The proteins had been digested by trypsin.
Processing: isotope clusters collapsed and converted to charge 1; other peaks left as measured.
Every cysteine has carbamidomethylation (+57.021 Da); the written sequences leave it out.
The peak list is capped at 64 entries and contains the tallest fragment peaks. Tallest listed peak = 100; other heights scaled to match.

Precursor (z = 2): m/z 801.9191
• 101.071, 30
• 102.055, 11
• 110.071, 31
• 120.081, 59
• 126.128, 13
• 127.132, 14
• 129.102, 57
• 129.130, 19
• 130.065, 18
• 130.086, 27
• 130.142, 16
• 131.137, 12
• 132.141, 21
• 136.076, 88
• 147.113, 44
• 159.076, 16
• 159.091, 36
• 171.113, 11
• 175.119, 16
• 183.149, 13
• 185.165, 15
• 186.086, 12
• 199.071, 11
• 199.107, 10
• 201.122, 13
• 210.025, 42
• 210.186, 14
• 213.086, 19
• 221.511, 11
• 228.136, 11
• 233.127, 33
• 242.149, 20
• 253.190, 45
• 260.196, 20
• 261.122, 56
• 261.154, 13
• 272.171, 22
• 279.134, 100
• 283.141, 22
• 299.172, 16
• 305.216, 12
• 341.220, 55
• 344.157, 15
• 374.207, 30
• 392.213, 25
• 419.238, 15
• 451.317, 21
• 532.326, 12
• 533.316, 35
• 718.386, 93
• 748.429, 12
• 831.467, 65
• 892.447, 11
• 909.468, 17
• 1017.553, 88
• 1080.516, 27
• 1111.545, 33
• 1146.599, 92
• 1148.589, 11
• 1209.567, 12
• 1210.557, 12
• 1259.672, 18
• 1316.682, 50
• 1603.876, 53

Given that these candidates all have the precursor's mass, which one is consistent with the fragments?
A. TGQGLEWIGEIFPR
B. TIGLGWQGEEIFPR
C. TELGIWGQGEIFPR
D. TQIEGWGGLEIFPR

Pick A, TGQGLEWIGEIFPR. Matches among the b and y ions: 12 for A, 4 for B, 6 for C and 5 for D.

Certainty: 99%
Assignments: 175.119 y1+ | 272.171 y2+ | 419.238 y3+ | 532.326 y4+ | 718.386 y6+ | 831.467 y7+ | 1017.553 y8+ | 1146.599 y9+ | 1259.672 y10+ | 1316.682 y11+ | 159.076 b2+ | 344.157 b4+ | 299.172 internal QGL | 101.071 Q immonium | 102.055 E immonium | 120.081 F immonium | 159.091 W immonium